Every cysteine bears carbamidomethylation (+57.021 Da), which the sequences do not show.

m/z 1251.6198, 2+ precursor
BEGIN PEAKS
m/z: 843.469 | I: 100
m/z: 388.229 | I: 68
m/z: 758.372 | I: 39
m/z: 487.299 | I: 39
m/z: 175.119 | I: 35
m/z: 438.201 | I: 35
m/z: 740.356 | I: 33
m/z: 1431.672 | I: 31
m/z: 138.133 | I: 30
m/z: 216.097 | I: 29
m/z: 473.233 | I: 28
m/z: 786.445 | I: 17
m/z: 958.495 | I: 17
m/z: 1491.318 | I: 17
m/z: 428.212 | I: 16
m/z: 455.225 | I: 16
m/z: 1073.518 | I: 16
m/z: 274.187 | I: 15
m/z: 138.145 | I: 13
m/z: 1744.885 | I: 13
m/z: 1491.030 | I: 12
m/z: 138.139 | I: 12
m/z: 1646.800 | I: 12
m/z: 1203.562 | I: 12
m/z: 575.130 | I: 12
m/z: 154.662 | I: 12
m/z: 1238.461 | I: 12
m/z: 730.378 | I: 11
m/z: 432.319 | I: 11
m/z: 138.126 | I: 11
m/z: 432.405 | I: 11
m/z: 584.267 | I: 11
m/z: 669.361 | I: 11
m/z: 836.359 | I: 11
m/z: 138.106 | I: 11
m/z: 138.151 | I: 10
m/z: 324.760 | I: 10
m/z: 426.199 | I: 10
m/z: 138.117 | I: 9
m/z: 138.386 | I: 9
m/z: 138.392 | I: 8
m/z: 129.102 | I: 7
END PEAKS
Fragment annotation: 175.12 y1 +R, 274.19 y2 +V, 388.23 y3 +N, 487.30 y4 +V, 786.45 y7 +PTT, 843.47 y8 +G, 1073.52 y10 +DD, 1431.67 y13 +TQE, 1744.89 y16 +VTL, 473.23 b5, 758.37 b8 +EGV, 958.50 b10 +VT, 455.23 b5-H2O, 584.27 b6-H2O, 740.36 b8-H2O, 730.38 a8, 216.10 internal SQ
Ranked matches:
#1 GTSQVEGVVTLTQEDDGPTTVNVR - high
Intensity explained: 62%
Backbone bonds with an ion: 11 of 23
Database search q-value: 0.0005
Precursor neutral mass: 2501.225 Da
Residues the ladder does not order: G1-V5, E6-V8, V9-T10, T12-E14, P18-T20

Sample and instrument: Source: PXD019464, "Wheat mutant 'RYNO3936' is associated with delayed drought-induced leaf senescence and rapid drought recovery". The sample material stems from Triticum aestivum. Conditions of this sample: material: leaf. Proteins were proteolysed with trypsin. Measured on Orbitrap Fusion.